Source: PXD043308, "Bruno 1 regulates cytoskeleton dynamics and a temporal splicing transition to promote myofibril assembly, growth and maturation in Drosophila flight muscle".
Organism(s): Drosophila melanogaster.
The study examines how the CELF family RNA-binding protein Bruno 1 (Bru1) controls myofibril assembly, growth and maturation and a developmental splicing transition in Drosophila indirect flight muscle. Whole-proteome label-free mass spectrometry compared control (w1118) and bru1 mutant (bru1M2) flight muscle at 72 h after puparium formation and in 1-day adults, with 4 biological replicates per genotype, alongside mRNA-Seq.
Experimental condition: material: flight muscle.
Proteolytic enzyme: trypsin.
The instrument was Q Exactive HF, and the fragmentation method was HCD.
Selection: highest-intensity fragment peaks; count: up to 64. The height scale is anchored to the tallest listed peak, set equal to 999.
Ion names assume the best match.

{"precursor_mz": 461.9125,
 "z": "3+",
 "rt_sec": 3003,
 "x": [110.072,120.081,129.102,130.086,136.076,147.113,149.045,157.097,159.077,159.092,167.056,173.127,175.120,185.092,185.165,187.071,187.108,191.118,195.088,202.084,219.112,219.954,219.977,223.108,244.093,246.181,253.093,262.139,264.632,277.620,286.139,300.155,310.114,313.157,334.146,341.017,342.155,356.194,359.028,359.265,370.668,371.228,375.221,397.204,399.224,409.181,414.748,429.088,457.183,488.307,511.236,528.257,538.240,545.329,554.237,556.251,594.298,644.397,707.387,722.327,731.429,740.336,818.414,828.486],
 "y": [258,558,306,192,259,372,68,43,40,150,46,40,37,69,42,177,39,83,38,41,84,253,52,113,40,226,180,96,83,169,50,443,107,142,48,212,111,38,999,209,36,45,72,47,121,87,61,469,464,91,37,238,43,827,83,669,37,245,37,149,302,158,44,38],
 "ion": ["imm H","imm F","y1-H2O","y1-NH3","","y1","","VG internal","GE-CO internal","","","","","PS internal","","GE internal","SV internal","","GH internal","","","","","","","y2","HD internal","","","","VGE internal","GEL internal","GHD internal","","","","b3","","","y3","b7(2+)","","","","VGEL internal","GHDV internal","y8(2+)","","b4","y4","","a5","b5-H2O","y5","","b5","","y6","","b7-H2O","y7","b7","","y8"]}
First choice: FGHDVPSVGELVK
Probability correct: 0.99
PTMs: none | Molecular formula: C63H98N16O19 | Error: -2.7 ppm | Backbone bonds with an ion: 10 of 12 | Precursor neutral mass: 1382.716 Da